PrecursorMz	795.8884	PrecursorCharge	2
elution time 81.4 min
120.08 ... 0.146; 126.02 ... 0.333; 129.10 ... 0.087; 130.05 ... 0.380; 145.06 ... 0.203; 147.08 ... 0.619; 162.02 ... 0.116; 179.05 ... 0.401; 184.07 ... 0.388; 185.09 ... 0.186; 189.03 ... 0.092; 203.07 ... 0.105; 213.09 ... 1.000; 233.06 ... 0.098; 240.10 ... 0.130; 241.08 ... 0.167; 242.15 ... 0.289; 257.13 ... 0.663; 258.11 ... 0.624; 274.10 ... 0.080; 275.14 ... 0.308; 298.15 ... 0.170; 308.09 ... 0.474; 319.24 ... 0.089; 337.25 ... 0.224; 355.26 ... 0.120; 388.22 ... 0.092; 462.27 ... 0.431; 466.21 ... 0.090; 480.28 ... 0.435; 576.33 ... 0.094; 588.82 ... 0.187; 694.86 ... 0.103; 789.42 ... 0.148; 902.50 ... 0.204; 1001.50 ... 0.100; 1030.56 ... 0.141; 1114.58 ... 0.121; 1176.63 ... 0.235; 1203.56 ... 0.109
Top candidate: SDPDPSTKDFLLQQ (confidence 90%)
Precursor error: +3.1 ppm
Bond coverage: 5 of 13
Protein: Lactoylglutathione lyase (Glo1, Q9CPU0)
Protein positions: 21-34
Precursor neutral mass: 1589.762 Da
Matched peaks: F immonium = 120.08 | y1-NH3 = 130.05 | y1 = 147.08 | b2 = 203.07 | y2-H2O = 257.13 | y2-NH3 = 258.11 | y2 = 275.14 | y3 = 388.22 | y10++ = 588.82 | y12++ = 694.86 | y10 = 1176.63 | b11 = 1203.56

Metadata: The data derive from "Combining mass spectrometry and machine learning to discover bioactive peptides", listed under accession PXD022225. Sample species: Mus musculus. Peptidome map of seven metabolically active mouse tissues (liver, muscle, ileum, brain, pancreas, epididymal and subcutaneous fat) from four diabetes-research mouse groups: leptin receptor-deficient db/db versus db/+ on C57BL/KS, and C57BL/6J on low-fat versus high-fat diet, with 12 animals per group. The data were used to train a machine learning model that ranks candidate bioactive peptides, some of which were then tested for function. Sample conditions: material: liver; strain: C57BL/KS; genotype: Lepr db/+; health: lean control; time: age 15 weeks. The peptides under study were measured in the absence of a protease digestion step. Ions fragmented via HCD.